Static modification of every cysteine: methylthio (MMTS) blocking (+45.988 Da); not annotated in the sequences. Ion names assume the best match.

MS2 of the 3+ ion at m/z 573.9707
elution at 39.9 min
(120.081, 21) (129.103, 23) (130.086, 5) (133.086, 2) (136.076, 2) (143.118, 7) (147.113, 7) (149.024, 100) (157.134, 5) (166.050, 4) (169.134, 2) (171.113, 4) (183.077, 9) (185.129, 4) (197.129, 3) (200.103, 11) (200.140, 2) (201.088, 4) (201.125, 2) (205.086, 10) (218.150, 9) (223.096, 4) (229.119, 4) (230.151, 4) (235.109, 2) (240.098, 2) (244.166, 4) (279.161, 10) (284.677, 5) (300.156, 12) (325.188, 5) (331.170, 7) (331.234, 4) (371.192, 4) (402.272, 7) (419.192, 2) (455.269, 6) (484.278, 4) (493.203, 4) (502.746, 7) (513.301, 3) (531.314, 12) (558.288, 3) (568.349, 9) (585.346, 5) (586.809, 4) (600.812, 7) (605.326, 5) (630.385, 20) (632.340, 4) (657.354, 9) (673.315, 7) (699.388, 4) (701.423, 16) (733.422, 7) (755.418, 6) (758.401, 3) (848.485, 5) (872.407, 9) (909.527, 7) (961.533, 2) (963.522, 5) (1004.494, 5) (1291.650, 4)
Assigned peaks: [(147.113, "y1"), (218.150, "y2"), (331.234, "y3"), (402.272, "y4"), (531.314, "y5"), (630.385, "y6"), (701.423, "y7"), (848.485, "y8"), (963.522, "y9"), (1291.650, "y12"), (200.103, "b2"), (558.288, "b5"), (872.407, "b8"), (129.103, "y1-H2O"), (130.086, "y1-NH3"), (200.140, "y2-H2O"), (201.125, "y2-NH3"), (513.301, "y5-H2O"), (183.077, "b2-NH3"), (300.156, "internal AVE"), (371.192, "internal AVEA"), (120.081, "imm F")]
Possible peptides:
1. AQTKEQADFAVEALAK, firm
Chemical formula: C75H122N20O26; Precursor mass error: +3.7 ppm; Bonds covered: 12 of 15; Protein match: Myosin-10 (Myh10, Q61879); Protein positions: 411-426

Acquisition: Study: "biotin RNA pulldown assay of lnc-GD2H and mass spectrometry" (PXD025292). The sample analysed here came from Mus musculus. Sample conditions: strain: C2C12; material: myoblast cell protein extract; treatment: biotinylated lnc-GD2H RNA pulldown; extract: streptavidin RNA pulldown, excised gel band. The proteins underwent trypsin digestion. These spectra were measured on Q Exactive.